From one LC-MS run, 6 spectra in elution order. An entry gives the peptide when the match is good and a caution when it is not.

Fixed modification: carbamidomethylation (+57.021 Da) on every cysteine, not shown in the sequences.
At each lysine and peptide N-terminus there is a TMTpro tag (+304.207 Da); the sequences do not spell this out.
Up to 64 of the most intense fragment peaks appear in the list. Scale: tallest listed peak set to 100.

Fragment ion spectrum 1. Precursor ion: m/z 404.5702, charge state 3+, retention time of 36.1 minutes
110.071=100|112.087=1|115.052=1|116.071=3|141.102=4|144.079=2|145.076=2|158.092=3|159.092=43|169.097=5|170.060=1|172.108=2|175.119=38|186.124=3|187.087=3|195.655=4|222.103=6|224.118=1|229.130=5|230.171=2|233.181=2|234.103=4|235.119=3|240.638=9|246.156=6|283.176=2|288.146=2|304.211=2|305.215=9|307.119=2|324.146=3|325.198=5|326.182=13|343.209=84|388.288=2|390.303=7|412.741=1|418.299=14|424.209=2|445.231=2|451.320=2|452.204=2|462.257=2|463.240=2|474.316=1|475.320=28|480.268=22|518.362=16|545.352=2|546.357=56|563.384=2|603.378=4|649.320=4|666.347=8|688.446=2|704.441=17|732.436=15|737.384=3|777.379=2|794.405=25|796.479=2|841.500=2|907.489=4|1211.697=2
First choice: IGAWHPAR
How sure: confident, 99%
PTMs: only the fixed ones
Peak assignments: 110.071 = imm H; 343.209 = y_3; 546.357 = b_3; 159.092 = imm W; 175.119 = y_1; 475.320 = b_2; 794.405 = y_7; 480.268 = y_4; 704.441 = a_4; 518.362 = a_3; 732.436 = b_4; 418.299 = b_1; 326.182 = y_3-NH3; 240.638 = y_4^2+; 305.215 = cleaved tag; 666.347 = y_5; 390.303 = a_1; 246.156 = y_2; 169.097 = internal PA; 229.130 = y_2-NH3; 325.198 = y_3-H2O; 141.102 = internal PA-CO; 649.320 = y_5-NH3; 737.384 = y_6; 324.146 = internal WH; 158.092 = y_1-NH3; 235.119 = internal HP; 452.204 = internal GAWH; 463.240 = y_4-NH3; 462.257 = y_4-H2O; 172.108 = y_3^2+; 1211.697 = prec; 777.379 = y_7-NH3; 112.087 = imm R-NH3

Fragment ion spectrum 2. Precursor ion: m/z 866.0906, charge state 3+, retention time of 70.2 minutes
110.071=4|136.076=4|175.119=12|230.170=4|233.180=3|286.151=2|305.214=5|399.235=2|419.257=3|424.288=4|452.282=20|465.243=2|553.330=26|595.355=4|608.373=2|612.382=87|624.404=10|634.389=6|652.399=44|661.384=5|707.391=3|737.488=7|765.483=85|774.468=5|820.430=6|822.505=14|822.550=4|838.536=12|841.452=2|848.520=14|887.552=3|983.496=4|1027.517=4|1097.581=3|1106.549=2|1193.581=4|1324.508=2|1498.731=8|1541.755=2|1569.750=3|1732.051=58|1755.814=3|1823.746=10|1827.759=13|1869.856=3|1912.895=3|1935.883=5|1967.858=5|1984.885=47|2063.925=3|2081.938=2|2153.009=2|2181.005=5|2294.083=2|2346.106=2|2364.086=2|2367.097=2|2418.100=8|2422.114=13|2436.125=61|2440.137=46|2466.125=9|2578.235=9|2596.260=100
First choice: NIELICQENEGENDPVLQR with a sodium ion in place of a proton (+21.982 Da) (unlocalised)
How sure: probable, 90%
Protein match: Microtubule-associated protein RP/EB family member 1 (Mapre1, Q66HR2)
Organism: Rattus norvegicus
Peak assignments: 2596.260 = prec; 612.382 = y_5; 1984.885 = b_14; 175.119 = y_1; 661.384 = b_3; 774.468 = b_4; 1967.858 = b_14-NH3; 1935.883 = y_16; 305.214 = cleaved tag; 2181.005 = b_16; 1027.517 = y_9; 595.355 = y_5-NH3; 1569.750 = b_10; 1869.856 = b_13; 887.552 = b_5; 1755.814 = b_12; 2063.925 = b_15-H2O; 419.257 = b_1; 841.452 = y_7; 1541.755 = a_10; 286.151 = y_2-NH3; 2294.083 = b_17; 2153.009 = a_16; 2081.938 = b_15; 399.235 = y_3-NH3

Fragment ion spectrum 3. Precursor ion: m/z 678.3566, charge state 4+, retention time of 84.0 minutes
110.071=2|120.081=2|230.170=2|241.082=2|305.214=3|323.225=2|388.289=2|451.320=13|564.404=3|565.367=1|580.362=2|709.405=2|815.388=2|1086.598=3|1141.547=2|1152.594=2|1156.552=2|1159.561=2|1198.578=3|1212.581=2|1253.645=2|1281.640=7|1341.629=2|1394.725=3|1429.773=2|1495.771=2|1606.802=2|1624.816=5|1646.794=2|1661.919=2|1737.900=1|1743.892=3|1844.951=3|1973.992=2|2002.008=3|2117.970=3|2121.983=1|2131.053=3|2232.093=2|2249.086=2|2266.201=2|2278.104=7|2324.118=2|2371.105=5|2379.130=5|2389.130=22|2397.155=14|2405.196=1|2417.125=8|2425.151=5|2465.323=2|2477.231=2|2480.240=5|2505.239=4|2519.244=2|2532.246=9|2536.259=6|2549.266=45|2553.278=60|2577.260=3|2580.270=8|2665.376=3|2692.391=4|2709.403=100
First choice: RFEETGQELTELLEEEK and a sodium ion in place of a proton (+21.982 Da), position not fixed by the fragments
How sure: possible, 40%
Peak assignments: 451.320 = y_1; 1281.640 = b_8; 1624.816 = b_11; 2002.008 = b_14; 1086.598 = y_6; 1394.725 = b_9; 305.214 = cleaved tag; 1844.951 = y_13; 1743.892 = y_12; 2131.053 = b_15; 1152.594 = b_7; 1429.773 = y_9; 120.081 = imm F; 2232.093 = y_16-H2O; 1973.992 = y_14; 1253.645 = a_8; 709.405 = y_3; 580.362 = y_2; 1495.771 = b_10; 1606.802 = b_11-H2O; 1737.900 = b_12

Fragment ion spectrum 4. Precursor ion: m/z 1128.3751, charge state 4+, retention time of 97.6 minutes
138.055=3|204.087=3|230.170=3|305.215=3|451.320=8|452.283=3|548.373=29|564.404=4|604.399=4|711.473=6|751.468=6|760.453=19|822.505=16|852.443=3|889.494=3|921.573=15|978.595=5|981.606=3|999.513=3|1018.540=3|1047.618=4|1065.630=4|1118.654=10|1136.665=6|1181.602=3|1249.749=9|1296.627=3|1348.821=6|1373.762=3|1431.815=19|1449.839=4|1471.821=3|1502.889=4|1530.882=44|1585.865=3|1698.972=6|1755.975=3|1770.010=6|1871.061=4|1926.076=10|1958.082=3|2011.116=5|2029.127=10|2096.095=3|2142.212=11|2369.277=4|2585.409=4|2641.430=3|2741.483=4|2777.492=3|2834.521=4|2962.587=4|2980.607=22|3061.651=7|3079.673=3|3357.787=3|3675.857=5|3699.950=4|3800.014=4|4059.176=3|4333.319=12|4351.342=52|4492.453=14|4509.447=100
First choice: no peptide assigned

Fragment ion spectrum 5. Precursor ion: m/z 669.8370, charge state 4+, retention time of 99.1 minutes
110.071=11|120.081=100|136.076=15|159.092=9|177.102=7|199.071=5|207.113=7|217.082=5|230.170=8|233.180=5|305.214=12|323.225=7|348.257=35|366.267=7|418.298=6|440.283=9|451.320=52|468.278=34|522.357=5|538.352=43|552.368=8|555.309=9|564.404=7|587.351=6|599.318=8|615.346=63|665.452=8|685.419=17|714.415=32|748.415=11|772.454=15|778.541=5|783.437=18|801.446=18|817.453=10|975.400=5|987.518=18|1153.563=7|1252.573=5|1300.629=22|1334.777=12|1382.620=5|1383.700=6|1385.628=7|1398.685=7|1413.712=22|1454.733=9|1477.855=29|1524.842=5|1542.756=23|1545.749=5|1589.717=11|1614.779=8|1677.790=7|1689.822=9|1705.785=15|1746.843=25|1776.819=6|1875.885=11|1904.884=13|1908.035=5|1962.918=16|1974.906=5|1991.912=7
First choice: YFVSEGFELFCAQSFSK and a sodium ion in place of a proton (+21.982 Da), position not fixed by the fragments
How sure: probable, 90%
Protein match: Aspartate aminotransferase, cytoplasmic (Got1, P13221)
Organism: Rattus norvegicus
Peak assignments: 120.081 = imm F; 615.346 = b_2; 451.320 = y_1; 538.352 = y_2; 468.278 = b_1; 714.415 = b_3; 1746.843 = y_12; 1542.756 = y_10; 783.437 = b_4-H2O; 801.446 = b_4; 987.518 = b_6; 685.419 = y_3; 1962.918 = y_14; 136.076 = imm Y; 1705.785 = b_11; 772.454 = y_4; 1904.884 = b_13; 305.214 = cleaved tag; 1875.885 = y_13; 440.283 = a_1; 1689.822 = y_11; 1398.685 = b_9; 1991.912 = b_14; 1677.790 = a_11; 1776.819 = b_12; 587.351 = a_2; 217.082 = internal SE; 1545.749 = b_10; 199.071 = internal SE-H2O

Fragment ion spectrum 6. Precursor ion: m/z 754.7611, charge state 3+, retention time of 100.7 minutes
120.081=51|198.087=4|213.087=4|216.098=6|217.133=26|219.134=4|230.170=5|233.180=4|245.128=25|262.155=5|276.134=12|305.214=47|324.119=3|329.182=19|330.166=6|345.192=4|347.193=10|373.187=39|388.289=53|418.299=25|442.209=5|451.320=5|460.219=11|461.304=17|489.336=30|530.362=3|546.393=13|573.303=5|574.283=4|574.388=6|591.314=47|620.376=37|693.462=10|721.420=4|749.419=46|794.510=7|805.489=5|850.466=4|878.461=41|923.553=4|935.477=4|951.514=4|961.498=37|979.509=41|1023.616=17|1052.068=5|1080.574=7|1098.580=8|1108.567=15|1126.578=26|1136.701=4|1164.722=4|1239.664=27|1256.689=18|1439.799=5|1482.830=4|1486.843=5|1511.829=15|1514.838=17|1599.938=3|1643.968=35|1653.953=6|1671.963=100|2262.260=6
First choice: LAMEETFLKPFQSL
How sure: confident, 99%
PTMs: only the fixed ones
Protein match: Atlastin-1 (Atl1, Q6PST4)
Organism: Rattus norvegicus
Peak assignments: 1671.963 = b_9; 120.081 = imm F; 591.314 = y_5; 305.214 = cleaved tag; 749.419 = b_4; 979.509 = b_6; 878.461 = b_5; 373.187 = internal PFQ; 961.498 = b_6-H2O; 620.376 = b_3; 1643.968 = a_9; 489.336 = b_2; 1239.664 = b_8; 1126.578 = b_7; 217.133 = internal PF-CO; 245.128 = internal PF; 418.299 = b_1; 329.182 = y_3-H2O; 1023.616 = y_6; 1108.567 = b_7-H2O; 546.393 = internal LK; 276.134 = internal FQ; 460.219 = internal PFQS; 693.462 = internal FLK; 347.193 = y_3; 1098.580 = a_7; 794.510 = internal TFLK; 216.098 = internal QS; 330.166 = y_3-NH3; 2262.260 = prec; 1653.953 = b_9-H2O; 805.489 = internal KPFQ; 573.303 = y_5-H2O; 219.134 = y_2; 1136.701 = y_7; 850.466 = a_5; 198.087 = internal QS-H2O; 951.514 = a_6; 721.420 = a_4; 574.283 = y_5-NH3; 530.362 = internal KP

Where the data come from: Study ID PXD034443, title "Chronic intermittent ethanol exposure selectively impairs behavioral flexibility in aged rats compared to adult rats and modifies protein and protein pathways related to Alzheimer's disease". Sample species: Rattus norvegicus. Hippocampus homogenized in 8 M urea/HEPES by sonication, reduced with TCEP, alkylated with iodoacetamide, trypsin digested; TMTpro labelled, fractionated, phosphopeptides enriched for phospho runs; analysed on Q Exactive HF. Recorded for this sample: material: hippocampus; time: aged (70 weeks old at start); tmt mix: ethanol gavage and water gavage rats; fraction: 13. Digestion protease: trypsin. Note that the instrument was Q Exactive HF.